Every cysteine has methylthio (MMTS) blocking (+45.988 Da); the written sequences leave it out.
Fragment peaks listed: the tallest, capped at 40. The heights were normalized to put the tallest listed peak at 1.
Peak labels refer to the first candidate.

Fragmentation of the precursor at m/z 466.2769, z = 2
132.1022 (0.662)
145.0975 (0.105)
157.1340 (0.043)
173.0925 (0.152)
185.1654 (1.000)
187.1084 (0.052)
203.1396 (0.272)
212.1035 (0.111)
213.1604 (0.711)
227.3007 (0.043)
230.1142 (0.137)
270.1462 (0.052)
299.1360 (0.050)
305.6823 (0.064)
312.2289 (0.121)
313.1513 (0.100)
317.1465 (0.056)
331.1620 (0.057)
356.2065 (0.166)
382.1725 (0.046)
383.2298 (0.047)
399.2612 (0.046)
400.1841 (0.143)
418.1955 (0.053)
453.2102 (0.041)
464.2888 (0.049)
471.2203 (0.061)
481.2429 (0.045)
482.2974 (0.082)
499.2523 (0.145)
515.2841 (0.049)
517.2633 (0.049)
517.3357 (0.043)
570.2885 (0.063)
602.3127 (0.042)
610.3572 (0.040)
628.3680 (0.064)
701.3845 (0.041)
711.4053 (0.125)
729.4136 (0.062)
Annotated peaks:
y1 +L 132.1022
y2 +A 203.1396
b2 +LV 213.1604
b3 +V 312.2289
b4 +S 399.2612
b6 +TQ 628.3680
b7 +T 729.4136
y5-H2O 515.2841
y6-H2O 602.3127
y7-H2O 701.3845
b5-H2O 482.2974
b6-H2O 610.3572
b7-H2O 711.4053
a2 185.1654
int(TA-CO) 145.0975
int(TA) 173.0925
int(VS) 187.1084
int(TQ-H2O) 212.1035
int(TQ) 230.1142
int(STQ-H2O) 299.1360
int(TQT-H2O) 313.1513
int(STQ) 317.1465
int(TQT) 331.1620
int(STQT) 418.1955
Top hit: LVVSTQTAL (firm, 99%)
PTMs: none
Chemical formula: C41H74N10O14
Calculated mass: 930.5386 Da
Error: +0.7 ppm
Matched intensity: 79%
Bonds covered: 6 of 8
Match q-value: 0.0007
Species: Bos taurus
Measured neutral mass: 930.539 Da
Termini: one end was not made by the enzyme
Order not shown by the fragments: L1-V2, T5-Q6

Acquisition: The biological material was derived from Arabidopsis thaliana. The sample: strain: Col-0; material: seedlings, 7-day-old; extract: streptavidin pull-down of biotinylated proteins, on-bead trypsin digest. Proteolysis: trypsin. Acquisition details: instrument Orbitrap Exploris 480, fragmentation HCD.